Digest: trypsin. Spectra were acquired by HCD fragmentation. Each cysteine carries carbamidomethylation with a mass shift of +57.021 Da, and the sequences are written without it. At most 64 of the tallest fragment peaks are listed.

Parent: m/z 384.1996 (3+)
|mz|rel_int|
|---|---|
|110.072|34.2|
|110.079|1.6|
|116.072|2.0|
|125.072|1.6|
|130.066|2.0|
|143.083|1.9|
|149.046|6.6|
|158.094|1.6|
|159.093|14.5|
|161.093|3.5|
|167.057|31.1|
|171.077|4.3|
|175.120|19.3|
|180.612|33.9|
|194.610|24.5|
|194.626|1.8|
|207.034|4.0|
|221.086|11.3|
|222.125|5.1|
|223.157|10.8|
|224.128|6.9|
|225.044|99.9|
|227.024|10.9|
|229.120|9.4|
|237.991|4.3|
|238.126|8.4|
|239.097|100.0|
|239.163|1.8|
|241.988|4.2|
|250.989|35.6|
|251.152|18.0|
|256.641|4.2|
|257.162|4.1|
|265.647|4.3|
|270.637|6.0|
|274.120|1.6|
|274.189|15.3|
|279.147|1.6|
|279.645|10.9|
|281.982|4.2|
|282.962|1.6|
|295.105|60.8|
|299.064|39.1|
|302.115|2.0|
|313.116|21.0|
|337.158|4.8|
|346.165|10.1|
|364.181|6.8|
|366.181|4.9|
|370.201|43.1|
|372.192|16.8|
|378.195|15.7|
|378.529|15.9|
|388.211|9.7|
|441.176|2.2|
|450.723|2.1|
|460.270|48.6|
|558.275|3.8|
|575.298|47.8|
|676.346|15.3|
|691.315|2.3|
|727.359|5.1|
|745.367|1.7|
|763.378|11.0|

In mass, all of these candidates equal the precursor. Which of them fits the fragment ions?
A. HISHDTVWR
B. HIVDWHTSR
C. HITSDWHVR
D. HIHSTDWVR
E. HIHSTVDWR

Option D: HIHSTDWVR. Number of matched b and y ions: 8 for A, 3 for B, 4 for C, 13 for D and 9 for E.

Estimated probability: 99%
Labelled peaks: 460.270 (y3); 575.298 (y4); 370.201 (b3-H2O); 110.072 (H immonium); 194.610 (b3^2); 175.120 (y1); 251.152 (b2); 378.529 (prec-H2O^3 M+1); 378.195 (prec-H2O^3); 676.346 (y5); 274.189 (y2); 159.093 (W immonium); 763.378 (y6); 279.645 (b5-H2O^2); 223.157 (a2); 346.165 (b6^2); 388.211 (b3); 229.120 (b4-H2O^2); 238.126 (b4^2); 222.125 (y3-NH3^2); 337.158 (b6-H2O^2); 257.162 (y2-NH3); 691.315 (b6); 441.176 (int HSTD); 450.723 (y7^2); 302.115 (int DW); 745.367 (y6-H2O); 279.147 (y4-H2O^2); 274.120 (int DW-CO); 158.094 (y1-NH3)